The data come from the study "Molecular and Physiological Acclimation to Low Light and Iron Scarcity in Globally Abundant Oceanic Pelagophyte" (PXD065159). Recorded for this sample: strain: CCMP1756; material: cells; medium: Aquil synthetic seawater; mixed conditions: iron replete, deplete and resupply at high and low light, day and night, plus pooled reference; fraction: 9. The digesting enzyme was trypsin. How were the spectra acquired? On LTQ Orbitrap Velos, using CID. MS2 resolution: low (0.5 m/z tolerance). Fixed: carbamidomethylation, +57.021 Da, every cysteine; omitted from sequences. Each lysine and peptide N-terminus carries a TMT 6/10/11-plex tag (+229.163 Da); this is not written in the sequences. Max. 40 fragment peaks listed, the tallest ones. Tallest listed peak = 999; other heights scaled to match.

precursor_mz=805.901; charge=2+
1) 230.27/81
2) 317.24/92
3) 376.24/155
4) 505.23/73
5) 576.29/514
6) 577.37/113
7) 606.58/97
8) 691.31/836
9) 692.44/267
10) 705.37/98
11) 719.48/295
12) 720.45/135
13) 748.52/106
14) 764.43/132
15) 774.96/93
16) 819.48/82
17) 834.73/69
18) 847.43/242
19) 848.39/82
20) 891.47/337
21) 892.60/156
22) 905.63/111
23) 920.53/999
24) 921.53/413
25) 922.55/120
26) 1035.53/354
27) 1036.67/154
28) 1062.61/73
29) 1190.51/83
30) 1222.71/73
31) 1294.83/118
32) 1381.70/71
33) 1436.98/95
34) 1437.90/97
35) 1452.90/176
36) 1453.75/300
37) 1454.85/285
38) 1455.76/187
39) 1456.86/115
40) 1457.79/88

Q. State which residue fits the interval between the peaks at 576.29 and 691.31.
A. The observed gap, 115.02, agrees with the residue mass of aspartate (D), 115.03.

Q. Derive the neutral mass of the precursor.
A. 1609.787 Da; that is (m/z − 1.00728) times 2.

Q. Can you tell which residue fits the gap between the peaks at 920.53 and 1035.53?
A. The gap is 115.00, which matches aspartate (D), residue mass 115.03.

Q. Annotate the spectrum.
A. 764.43 -> y6, 920.53 -> y8, 1035.53 -> y9, 317.24 -> b1, 576.29 -> b4, 691.31 -> b5, 847.43 -> b7, 1062.61 -> b9, 1190.51 -> b10, 376.24 -> a2, 577.37 -> b4 isotope, 692.44 -> b5 isotope, 848.39 -> b7 isotope, 921.53 -> y8 isotope, 1036.67 -> y9 isotope

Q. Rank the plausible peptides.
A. SSGDDGVSQQFVR
ID confidence: almost certain, 99%

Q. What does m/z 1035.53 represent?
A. The ion y9 gives the peak at m/z 1035.53; it corresponds to the last 9 residues (DGVSQQFVR), charge 1+.

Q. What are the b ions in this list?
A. b1, b4, b5, b7, b9 and b10.